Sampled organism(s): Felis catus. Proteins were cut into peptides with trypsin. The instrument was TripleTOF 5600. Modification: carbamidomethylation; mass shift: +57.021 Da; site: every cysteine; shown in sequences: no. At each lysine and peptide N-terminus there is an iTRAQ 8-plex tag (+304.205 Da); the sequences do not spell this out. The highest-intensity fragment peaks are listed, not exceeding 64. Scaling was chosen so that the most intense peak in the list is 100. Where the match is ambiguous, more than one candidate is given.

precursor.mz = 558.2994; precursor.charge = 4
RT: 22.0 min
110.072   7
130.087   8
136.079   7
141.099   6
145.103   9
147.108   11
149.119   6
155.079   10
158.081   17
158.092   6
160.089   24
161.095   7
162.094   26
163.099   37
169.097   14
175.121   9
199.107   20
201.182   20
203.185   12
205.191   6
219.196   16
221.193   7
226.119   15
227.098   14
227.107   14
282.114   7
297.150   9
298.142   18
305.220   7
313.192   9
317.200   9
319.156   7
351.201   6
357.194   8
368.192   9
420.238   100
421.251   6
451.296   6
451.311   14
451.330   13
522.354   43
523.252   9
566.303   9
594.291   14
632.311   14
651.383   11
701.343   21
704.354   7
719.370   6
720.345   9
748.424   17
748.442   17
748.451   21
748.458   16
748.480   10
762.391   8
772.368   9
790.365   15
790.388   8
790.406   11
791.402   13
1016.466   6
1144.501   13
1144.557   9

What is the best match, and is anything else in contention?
{"DPDSAPEAGPAAVPEAK": "almost certain, 99%"}

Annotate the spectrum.
ion	m/z
AGP internal	226.119
y(3)-H2O^2	317.200
b(1)	420.238
y(1)	451.311
y(2)	522.354
PEAGPA internal	523.252
b(3)	632.311
b(4)-H2O	701.343
y(4)	748.451
a(5)	762.391
b(5)-H2O	772.368
b(5)	790.388
b(7)	1016.466
b(9)	1144.557